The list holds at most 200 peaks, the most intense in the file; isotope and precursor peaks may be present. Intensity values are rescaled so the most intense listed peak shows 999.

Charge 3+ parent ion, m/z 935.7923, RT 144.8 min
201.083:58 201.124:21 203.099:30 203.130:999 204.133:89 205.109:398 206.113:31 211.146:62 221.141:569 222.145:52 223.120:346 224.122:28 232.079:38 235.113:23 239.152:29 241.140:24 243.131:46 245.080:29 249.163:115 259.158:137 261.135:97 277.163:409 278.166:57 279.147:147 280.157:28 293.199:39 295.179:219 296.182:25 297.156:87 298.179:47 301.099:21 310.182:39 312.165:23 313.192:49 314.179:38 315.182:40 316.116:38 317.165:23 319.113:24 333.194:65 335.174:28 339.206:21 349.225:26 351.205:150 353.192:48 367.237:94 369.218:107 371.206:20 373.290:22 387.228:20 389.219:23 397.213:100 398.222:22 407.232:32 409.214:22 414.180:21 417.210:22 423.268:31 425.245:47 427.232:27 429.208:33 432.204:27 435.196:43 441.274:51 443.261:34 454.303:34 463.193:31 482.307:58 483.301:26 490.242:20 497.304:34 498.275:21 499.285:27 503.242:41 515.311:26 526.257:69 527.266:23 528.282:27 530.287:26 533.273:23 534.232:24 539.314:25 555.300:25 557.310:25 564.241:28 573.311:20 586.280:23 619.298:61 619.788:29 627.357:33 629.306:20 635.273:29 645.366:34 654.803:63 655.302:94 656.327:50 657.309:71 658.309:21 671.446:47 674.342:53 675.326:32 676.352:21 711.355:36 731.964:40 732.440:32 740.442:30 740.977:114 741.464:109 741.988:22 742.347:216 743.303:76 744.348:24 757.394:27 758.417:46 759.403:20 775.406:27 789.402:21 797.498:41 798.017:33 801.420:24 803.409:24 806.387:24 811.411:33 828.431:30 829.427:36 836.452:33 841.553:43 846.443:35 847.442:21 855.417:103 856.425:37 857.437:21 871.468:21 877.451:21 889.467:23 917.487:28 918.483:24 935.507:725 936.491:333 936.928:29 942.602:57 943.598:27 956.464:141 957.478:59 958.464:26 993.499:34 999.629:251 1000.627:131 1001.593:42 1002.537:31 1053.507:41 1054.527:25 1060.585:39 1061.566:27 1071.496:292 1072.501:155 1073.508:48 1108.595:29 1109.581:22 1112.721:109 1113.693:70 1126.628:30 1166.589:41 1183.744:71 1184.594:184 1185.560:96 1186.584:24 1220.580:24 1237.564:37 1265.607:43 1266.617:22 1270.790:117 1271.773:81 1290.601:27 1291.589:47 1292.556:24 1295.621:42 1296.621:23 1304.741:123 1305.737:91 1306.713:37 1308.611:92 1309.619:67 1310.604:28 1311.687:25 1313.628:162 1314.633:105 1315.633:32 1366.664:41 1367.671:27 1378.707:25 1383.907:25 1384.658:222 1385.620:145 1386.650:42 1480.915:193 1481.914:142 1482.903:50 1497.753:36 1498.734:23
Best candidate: AC(cam)SLAK(carb)TAFDEAIAELDTLSEESYK [fairly high]
Precursor mass error: +17.4 ppm
Explained intensity: 22%
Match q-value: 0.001
Source protein: 14-3-3 protein zeta/delta (YWHAZ, P63104)
Position in protein: 188-212
Organism: Homo sapiens
Fragment assignments: 232.079 is b2; 301.099 is b3-H2O; 310.182 is y2; 319.113 is b3; 397.213 is y3; 414.180 is b4-H2O; 432.204 is b4; 503.242 is b5; 526.257 is y4; 527.266 is y4 13C; 619.298 is b11++; 654.803 is b12++; 655.302 is y5; 656.327 is b6-H2O; 657.309 is y11++; 674.342 is b6; 711.355 is b13++; 742.347 is y6; 855.417 is y7; 856.425 is y7 13C; 857.437 is y7 13C2; 956.464 is y8; 993.499 is b9; 1053.507 is y9-H2O; 1071.496 is y9; 1072.501 is y9 13C; 1073.508 is y9 13C2; 1166.589 is y10-H2O; 1184.594 is y10; 1237.564 is b11; 1290.601 is b12-H2O; 1291.589 is b12-NH3; 1295.621 is y11-H2O; 1296.621 is y11-H2O 13C; 1308.611 is b12; 1309.619 is b12 13C; 1313.628 is y11; 1314.633 is y11 13C; 1315.633 is y11 13C2; 1366.664 is y12-H2O; 1367.671 is y12-H2O 13C; 1384.658 is y12; 1497.753 is y13

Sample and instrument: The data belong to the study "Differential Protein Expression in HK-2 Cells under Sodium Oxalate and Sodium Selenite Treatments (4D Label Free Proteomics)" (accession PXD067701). The origin of the sample is Homo sapiens. Conditions of this sample: strain: HK-2; material: cells. Proteins were subjected to digestion with trypsin. Note that the data were acquired on Q Exactive with HCD fragmentation.